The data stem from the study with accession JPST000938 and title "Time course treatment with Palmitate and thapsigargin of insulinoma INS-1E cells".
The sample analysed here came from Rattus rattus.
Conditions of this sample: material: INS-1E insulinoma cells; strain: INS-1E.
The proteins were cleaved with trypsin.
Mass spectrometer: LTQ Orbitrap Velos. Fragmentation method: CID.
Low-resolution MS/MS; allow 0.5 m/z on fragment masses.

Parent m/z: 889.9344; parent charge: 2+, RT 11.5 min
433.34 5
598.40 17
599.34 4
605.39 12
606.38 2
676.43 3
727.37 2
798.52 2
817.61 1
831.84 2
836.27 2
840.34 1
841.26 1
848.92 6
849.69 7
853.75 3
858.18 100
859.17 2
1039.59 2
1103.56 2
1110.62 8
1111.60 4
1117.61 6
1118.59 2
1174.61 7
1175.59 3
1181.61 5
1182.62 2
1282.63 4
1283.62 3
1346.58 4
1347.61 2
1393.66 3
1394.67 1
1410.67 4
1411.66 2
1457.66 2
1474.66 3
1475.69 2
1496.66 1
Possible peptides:
  (itraq8)-QGDAGTM(ox)AEPASAPR | 90%
Formula: C65[13C]7H119N22[15N]O27S
Precursor mass error: -1.6 ppm
Share of listed intensity explained: 29%
Backbone bonds with an ion: 5 of 14
Observed mass: 1777.854 Da
Order not shown by the fragments: G2-D3, G5-M7, A8-E9, P10-R15
Ions assigned:
433.34 5 b(1)
598.40 17 y(6)
599.34 4 y(6) isotope
605.39 12 b(3)
606.38 2 b(3) isotope
676.43 3 b(4)
727.37 2 none
798.52 2 y(8)
817.61 1 none
831.84 2 none
836.27 2 none
840.34 1 none
841.26 1 none
848.92 6 none
849.69 7 none
853.75 3 none
858.18 100 none
859.17 2 none
1039.59 2 none
1103.56 2 y(11)
1110.62 8 none
1111.60 4 none
1117.61 6 none
1118.59 2 none
1174.61 7 y(12)
1175.59 3 y(12) isotope
1181.61 5 b(9)
1182.62 2 b(9) isotope
1282.63 4 none
1283.62 3 none
1346.58 4 y(14)
1347.61 2 y(14) isotope
1393.66 3 none
1394.67 1 none
1410.67 4 none
1411.66 2 none
1457.66 2 none
1474.66 3 none
1475.69 2 none
1496.66 1 none